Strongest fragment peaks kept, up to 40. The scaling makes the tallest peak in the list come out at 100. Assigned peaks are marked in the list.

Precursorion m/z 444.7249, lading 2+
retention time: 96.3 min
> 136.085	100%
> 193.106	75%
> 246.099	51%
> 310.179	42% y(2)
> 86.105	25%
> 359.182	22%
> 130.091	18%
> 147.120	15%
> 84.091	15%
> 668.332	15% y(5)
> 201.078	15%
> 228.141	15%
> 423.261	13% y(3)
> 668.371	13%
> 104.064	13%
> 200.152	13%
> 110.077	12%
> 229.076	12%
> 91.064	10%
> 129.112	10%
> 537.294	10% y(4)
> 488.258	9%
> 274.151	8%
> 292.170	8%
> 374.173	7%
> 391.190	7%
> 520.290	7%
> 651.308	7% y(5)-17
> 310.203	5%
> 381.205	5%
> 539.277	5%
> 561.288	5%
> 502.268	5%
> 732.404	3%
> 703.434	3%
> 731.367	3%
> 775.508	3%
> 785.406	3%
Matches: {"GYMNLYK": 0.90}
Elemental formula: C41H61N9O11S | Monoisotopic mass: 887.4211 Da | Error: +15.9 ppm | Share of listed intensity explained: 14% | Cleavages seen: 4 of 6 | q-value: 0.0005

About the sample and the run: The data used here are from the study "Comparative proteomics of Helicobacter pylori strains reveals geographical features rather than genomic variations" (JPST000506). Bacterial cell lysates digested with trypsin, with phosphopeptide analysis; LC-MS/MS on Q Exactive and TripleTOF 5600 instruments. Recorded for this sample: organism: Helicobacter pylori. enzyme=trypsin.